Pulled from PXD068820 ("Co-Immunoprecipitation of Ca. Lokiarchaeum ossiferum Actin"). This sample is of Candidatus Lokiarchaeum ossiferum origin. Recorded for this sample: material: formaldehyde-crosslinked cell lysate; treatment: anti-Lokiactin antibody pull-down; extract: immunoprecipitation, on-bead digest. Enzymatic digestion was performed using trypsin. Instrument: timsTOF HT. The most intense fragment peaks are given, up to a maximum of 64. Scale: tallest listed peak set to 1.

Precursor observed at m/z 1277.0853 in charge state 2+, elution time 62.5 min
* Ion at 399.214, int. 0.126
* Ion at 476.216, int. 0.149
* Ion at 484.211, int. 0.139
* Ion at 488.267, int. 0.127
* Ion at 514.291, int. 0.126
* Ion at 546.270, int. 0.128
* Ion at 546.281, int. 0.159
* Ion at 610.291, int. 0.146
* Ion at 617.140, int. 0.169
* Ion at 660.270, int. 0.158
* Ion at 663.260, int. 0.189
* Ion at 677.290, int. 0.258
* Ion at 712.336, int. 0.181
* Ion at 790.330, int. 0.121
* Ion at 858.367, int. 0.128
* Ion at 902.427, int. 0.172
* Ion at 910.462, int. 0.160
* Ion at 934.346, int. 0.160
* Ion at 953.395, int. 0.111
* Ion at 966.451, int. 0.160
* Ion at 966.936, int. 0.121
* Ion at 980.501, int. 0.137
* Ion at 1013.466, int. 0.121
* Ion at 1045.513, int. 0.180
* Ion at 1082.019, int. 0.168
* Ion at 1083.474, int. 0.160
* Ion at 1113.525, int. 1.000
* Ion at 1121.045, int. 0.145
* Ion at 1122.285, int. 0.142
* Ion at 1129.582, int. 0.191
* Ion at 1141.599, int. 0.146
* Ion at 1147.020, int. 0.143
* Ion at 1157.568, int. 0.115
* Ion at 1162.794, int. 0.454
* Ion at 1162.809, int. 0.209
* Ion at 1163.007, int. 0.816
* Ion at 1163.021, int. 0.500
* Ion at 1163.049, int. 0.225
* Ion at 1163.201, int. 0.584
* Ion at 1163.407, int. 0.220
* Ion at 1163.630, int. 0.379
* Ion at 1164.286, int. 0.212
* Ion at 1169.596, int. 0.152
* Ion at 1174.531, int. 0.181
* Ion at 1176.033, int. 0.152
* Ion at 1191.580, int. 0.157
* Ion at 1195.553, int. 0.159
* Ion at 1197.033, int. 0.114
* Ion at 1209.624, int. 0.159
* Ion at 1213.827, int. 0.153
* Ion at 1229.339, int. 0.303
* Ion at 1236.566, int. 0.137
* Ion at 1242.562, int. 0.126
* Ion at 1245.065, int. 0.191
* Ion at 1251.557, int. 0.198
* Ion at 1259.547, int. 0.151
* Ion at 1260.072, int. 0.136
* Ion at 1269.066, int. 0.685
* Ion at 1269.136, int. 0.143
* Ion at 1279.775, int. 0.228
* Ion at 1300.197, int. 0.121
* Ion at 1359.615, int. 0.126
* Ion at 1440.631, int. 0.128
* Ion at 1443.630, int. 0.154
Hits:
- DQQSAFYEILNMPNLNEEQRN - very weak
Observed mass: 2552.156 Da
Annotated peaks:
y4: 546.270
b6-NH3: 660.270
b6: 677.290
y7: 902.427
y9: 1113.525
y19-NH3++: 1147.020
b10: 1195.553
b12: 1440.631